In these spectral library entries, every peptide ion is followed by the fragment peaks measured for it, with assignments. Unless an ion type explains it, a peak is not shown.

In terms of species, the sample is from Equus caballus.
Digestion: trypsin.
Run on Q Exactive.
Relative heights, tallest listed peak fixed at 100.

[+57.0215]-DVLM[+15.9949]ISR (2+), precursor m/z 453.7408
(145.061, 27) [a(1)]
(158.092, 4) [y(1)-NH3]
(173.056, 5) [b(1)]
(175.119, 18) [y(1)]
(244.129, 100) [a(2)]
(245.124, 8) [y(2)-NH3]
(261.127, 5) [int. LM[+15.9949]]
(262.151, 11) [y(2)]
(272.124, 14) [b(2)]
(358.209, 4) [y(3)-NH3]
(375.235, 13) [y(3)]
(458.273, 24) [y(4)-CH4SO]
(522.271, 12) [y(4)]
(571.357, 87) [y(5)-CH4SO]
(635.355, 21) [y(5)]
Certainty: 85%

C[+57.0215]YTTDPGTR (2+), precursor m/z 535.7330
(133.043, 15) [a(1)]
(136.076, 11) [imm. Y]
(175.119, 7) [y(1)]
(185.092, 2) [int. DP-CO]
(213.087, 2) [int. DP]
(296.107, 45) [a(2)]
(324.101, 5) [b(2)]
(412.232, 3) [y(4)-H2O]
(413.214, 7) [y(4)-NH3]
(425.150, 5) [b(3)]
(430.241, 100) [y(4)]
(646.316, 3) [y(6)]
(747.363, 10) [y(7)]
Certainty: 95%